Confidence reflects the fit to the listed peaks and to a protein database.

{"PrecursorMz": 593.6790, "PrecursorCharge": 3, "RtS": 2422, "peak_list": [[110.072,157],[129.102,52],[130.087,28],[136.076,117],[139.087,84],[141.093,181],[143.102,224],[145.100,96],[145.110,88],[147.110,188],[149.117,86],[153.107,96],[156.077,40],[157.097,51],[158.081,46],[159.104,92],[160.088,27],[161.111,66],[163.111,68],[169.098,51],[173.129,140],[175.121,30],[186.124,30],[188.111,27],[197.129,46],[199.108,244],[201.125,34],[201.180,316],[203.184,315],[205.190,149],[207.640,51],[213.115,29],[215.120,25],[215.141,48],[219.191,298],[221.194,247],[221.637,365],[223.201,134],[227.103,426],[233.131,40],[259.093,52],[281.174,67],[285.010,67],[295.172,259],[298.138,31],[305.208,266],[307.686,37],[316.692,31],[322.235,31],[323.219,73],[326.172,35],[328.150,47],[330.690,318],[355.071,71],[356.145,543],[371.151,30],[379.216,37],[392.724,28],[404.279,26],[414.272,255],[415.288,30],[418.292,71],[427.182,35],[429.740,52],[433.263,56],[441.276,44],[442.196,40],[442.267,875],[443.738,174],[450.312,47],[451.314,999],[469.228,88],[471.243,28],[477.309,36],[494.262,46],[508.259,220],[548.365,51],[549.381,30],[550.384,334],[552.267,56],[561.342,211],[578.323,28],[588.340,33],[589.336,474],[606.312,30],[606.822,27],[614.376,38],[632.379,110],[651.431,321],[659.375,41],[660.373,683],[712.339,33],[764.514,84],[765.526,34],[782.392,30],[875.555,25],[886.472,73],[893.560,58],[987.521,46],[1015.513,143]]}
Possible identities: {"(itraq8)-HFAPEELTVK(itraq8)": 0.99}
Elemental formula: C68[13C]14H131N19[15N]2O22 | Error: -2.0 ppm | Intensity explained: 59% | Neutral mass: 1778.015 Da | Order not fixed by the main ion series: none
Fragment ions: 451.314 -> y1, 442.267 -> b1, 660.373 -> b3, 356.145 -> internal PEE, 589.336 -> b2, 227.103 -> internal PE, 221.637 -> b1 2+, 550.384 -> y2, 651.431 -> y3, 330.690 -> b3 2+, 295.172 -> b2 2+, 414.272 -> a1, 199.108 -> internal PE-CO, 508.259 -> b6 2+, 561.342 -> a2, 443.738 -> b5 2+, 110.072 -> Imm-H, 1015.513 -> b6, 632.379 -> a3, 469.228 -> internal PEEL, 764.514 -> y4, 886.472 -> b5, 893.560 -> y5, 259.093 -> internal EE, 169.098 -> internal AP, 987.521 -> a6, 379.216 -> b4 2+, 427.182 -> internal APEE, 298.138 -> internal APE, 606.312 -> b8-H2O 2+

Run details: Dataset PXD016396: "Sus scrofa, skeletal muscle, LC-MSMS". Source organism: Sus scrofa domesticus. The sample: run type: fraction series; strain: Duroc x Landrace x Large White crossbred; material: longissimus dorsi skeletal muscle; multiplexed diets: control (1.31% lysine), lysine deficiency (0.83% lysine), lysine rescue, pooled reference; fraction: 12. enzyme=trypsin. Instrument: Orbitrap Fusion; fragmentation: HCD.